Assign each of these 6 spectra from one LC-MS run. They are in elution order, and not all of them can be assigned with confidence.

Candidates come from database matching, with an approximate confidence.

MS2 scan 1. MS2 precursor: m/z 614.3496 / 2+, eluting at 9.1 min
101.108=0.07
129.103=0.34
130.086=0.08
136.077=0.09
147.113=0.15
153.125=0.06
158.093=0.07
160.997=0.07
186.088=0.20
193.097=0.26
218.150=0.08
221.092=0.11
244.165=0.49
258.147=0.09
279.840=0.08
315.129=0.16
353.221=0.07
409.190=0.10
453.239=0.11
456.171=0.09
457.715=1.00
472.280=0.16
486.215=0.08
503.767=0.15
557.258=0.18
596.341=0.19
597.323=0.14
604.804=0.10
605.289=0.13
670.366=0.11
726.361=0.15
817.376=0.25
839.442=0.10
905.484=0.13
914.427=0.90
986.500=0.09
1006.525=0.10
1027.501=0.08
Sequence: KIFIHQANEK
Posterior probability: 90%
Calculated monoisotopic mass: 1226.6772 Da | Backbone bonds with an ion: 4 of 9 | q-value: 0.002
Fragment matches: a1 at 101.108 | y1-H2O at 129.103 | y1-NH3 at 130.086 | y1 at 147.113 | y2-H2O at 258.147 | y6 at 726.361 | y7 at 839.442 | y8 at 986.500

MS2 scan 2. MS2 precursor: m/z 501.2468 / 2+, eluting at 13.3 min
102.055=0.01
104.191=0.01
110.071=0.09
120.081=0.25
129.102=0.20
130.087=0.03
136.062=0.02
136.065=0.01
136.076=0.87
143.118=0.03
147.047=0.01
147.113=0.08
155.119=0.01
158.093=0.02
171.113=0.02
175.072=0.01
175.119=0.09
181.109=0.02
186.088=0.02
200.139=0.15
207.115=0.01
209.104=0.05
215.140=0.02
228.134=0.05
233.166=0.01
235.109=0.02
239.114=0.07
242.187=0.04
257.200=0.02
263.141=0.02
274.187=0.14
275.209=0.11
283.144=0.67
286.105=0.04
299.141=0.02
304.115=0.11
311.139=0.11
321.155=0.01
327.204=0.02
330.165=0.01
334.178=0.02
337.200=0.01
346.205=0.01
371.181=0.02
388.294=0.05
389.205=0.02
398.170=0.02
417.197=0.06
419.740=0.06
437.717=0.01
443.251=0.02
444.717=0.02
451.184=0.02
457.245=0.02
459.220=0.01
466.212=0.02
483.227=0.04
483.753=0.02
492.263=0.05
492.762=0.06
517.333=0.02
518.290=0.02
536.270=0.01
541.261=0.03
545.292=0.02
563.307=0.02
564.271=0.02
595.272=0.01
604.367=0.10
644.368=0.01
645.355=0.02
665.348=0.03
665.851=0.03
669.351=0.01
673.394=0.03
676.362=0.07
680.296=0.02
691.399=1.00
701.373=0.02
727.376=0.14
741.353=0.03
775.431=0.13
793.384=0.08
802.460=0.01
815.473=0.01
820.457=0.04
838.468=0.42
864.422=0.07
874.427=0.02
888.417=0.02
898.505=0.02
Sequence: no confident match
A peptide near this m/z would explain some peaks: YFSSEIKK/2 at m/z 501.27, with y1 at 147.113 | y2 at 275.209 | b2 at 311.139 | y3 at 388.294 | b3 at 398.170 | y4 at 517.333 | y5 at 604.367 | y6 at 691.399 | y7 at 838.468

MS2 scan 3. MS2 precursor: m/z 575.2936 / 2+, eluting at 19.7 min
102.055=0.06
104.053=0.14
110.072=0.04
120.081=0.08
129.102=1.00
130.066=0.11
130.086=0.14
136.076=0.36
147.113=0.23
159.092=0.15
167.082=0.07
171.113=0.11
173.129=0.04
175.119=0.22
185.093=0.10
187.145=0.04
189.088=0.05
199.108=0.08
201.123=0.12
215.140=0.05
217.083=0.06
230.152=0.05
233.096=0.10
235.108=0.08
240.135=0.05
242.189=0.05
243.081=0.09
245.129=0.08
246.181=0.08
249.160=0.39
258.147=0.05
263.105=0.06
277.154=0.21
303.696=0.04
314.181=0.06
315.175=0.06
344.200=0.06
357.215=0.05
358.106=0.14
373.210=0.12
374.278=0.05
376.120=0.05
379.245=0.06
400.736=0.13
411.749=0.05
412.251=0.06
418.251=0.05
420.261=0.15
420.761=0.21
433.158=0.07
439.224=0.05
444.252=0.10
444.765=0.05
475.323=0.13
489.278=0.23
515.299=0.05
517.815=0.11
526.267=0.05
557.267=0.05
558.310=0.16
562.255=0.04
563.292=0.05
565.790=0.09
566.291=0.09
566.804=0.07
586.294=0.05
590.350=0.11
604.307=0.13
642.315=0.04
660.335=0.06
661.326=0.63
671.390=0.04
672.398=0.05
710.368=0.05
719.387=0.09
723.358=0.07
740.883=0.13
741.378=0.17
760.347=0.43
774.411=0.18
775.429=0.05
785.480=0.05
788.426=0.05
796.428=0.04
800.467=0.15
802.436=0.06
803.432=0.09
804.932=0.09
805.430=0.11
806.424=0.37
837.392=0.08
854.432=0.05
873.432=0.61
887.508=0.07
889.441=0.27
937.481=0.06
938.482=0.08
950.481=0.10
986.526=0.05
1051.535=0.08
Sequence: YLIGENSPEK
Posterior probability: 90%
Calculated monoisotopic mass: 1148.5714 Da | Backbone bonds with an ion: 4 of 9 | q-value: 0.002
Fragment matches: imm E at 102.055 | y1-H2O at 129.102 | y1-NH3 at 130.086 | imm Y at 136.076 | y1 at 147.113 | a2 at 249.160 | y2-H2O at 258.147 | b2 at 277.154 | y3 at 373.210 | prec-H2O++ at 566.291 | y7 at 760.347 | y8 at 873.432
Likely co-fragmented peptide: EMDLGDGSAVR/2 at m/z 575.27, with y1 at 175.119 | b3 at 376.120 | y5 at 489.278 | y6 at 604.307 | y7 at 661.326 | y8 at 774.411 | y9 at 889.441

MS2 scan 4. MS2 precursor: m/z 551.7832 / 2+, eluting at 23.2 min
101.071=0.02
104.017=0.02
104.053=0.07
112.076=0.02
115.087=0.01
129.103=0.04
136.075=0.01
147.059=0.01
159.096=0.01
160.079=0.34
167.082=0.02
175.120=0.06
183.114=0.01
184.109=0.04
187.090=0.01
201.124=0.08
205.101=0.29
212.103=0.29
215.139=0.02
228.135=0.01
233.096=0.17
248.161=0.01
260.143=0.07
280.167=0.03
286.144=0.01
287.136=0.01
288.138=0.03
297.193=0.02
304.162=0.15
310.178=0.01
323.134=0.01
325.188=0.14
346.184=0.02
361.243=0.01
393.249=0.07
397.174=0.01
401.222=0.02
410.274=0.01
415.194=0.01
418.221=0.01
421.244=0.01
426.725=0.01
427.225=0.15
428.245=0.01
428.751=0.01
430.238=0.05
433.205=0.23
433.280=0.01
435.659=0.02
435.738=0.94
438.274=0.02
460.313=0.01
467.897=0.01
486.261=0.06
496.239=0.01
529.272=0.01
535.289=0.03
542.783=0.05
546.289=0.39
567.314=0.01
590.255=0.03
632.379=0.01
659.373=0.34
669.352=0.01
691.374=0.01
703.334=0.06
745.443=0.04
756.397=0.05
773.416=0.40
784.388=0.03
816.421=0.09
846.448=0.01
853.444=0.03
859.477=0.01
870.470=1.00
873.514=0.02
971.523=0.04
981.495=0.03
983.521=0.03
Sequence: no peptide assigned

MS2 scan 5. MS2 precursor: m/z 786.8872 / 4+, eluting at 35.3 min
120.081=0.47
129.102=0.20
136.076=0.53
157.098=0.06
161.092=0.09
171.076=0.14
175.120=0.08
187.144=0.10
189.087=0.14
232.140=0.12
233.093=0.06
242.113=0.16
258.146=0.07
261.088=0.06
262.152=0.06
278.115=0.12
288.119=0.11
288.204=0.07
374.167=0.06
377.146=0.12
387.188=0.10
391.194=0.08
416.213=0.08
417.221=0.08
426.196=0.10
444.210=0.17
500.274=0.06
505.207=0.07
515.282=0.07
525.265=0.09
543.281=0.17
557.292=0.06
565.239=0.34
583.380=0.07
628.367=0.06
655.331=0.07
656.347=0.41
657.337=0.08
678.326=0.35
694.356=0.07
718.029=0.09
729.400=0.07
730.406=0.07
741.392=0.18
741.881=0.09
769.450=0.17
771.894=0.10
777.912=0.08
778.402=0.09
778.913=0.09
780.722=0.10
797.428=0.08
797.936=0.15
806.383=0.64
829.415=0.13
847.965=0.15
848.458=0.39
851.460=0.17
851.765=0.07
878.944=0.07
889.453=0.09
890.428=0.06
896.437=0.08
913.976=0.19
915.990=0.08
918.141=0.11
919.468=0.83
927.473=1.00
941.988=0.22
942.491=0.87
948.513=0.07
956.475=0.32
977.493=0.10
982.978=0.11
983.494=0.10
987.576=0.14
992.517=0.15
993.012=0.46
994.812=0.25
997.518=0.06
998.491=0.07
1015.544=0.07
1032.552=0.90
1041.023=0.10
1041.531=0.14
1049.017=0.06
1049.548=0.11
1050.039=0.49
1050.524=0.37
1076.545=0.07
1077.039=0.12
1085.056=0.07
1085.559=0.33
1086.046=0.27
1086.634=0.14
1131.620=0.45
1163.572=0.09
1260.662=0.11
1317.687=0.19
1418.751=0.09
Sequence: no reliable match

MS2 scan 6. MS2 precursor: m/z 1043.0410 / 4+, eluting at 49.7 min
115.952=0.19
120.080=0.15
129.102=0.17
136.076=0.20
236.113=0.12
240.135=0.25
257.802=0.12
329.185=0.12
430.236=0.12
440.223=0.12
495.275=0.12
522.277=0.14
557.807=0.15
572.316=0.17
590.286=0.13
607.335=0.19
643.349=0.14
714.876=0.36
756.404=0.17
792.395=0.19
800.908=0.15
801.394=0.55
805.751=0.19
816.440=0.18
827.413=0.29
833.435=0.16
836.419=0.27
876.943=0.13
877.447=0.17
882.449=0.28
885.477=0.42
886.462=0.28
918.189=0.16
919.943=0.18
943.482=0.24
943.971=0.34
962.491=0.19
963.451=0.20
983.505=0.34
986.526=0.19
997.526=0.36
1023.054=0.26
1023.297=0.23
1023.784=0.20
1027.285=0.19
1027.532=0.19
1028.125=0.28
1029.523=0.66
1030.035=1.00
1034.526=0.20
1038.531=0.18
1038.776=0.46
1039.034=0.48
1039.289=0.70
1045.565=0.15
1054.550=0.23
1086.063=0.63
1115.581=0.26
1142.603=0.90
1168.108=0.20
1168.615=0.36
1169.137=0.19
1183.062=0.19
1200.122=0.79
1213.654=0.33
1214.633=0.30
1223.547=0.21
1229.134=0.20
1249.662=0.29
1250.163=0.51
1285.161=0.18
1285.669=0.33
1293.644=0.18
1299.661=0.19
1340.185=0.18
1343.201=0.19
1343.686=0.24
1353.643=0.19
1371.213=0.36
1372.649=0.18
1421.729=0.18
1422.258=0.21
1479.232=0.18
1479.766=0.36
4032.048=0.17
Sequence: none found

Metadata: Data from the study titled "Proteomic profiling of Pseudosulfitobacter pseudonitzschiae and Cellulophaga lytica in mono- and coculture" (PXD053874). Species in the dataset: Cellulophaga lytica and Pseudosulfitobacter pseudonitzschiae. Conditions of this sample: material: cells from agar colonies; medium: RMAR agar (1.2% agar). Cleavage enzyme: trypsin. Mass spectrometer: Orbitrap Exploris 480. Fragmentation method: HCD.